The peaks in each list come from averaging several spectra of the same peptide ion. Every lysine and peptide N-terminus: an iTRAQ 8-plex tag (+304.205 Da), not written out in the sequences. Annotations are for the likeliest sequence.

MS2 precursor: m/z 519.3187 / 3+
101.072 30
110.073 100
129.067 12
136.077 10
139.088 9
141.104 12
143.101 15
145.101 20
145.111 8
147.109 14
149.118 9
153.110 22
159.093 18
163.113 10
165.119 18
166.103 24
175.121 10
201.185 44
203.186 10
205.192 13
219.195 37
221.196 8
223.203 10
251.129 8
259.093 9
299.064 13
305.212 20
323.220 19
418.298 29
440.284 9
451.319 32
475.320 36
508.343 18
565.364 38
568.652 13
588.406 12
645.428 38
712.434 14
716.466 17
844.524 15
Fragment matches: y(1) 451.319; y(2) 508.343; y(3) 565.364; y(4) 712.434; b(1) 418.298; b(2) 475.320; b(3) 588.406; b(4) 645.428; b(5) 716.466; b(6) 844.524; immonium Q 101.072; cleaved tag 305.212
First choice: LGLGAQFGGK (prob. 99%)
Mods: only the fixed ones
Molecular formula: C57[13C]14H118N18[15N]2O18
Monoisotopic mass: 1554.9343 Da
Intensity explained: 37%
Order not fixed by the main ion series: none

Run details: The biological material was derived from Escherichia coli. Fragmentation | HCD.